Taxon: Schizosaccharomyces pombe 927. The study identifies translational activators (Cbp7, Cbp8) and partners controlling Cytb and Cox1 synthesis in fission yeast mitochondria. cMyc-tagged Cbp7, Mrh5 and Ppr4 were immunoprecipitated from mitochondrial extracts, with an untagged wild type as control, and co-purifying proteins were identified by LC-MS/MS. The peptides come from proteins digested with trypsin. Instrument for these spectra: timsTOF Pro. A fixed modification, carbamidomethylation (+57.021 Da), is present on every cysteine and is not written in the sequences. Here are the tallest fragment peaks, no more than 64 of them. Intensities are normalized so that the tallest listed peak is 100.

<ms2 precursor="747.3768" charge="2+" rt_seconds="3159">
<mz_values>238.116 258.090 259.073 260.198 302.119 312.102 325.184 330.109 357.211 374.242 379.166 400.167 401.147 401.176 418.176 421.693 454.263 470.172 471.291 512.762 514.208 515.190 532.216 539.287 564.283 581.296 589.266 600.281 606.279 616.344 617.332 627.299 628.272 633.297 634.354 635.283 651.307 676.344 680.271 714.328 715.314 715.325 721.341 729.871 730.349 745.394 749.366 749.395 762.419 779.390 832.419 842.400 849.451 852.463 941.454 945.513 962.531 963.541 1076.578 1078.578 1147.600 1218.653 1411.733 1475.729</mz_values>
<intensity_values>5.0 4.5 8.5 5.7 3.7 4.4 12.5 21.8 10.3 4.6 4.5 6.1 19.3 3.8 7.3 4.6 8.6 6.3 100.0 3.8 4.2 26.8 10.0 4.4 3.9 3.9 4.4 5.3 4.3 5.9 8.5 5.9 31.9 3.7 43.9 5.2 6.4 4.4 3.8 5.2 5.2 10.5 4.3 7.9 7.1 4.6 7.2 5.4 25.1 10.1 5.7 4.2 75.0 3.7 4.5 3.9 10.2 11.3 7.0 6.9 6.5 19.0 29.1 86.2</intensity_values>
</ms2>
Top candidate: QM[+15.9949]AANISQYPNLK
Certainty: 0.99
PTMs: oxidation on M2
Calculated monoisotopic mass: 1492.7344 Da
Error: +3.1 ppm
Cleavages seen: 10 of 12
Protein match: 2-oxoglutarate dehydrogenase, mitochondrial (kgd1, O74378)
Observed mass: 1492.739 Da
Fragment matches: y4 = 471.291 | y7 = 849.451 | y5 = 634.354 | b6-NH3 = 628.272 | b5-NH3 = 515.190 | y6 = 762.419 | b3-NH3 = 330.109 | b4-NH3 = 401.147 | y11 = 1218.653 | y8 isotope = 963.541 | y3-NH3 = 357.211 | y8 = 962.531 | b5 = 532.216 | y4-NH3 = 454.263 | b2-NH3 = 259.073 | y5-NH3 = 617.332 | b4 = 418.176 | y9 = 1076.578 | y10 = 1147.600 | b4-H2O = 400.167 | b6-H2O = 627.299 | y2 = 260.198 | y7-NH3 = 832.419 | b7-H2O = 714.328 | b7-NH3 = 715.314 | y6-NH3 = 745.394 | y3 = 374.242 | b2-H2O = 258.090 | b5-H2O = 514.208 | y8-NH3 = 945.513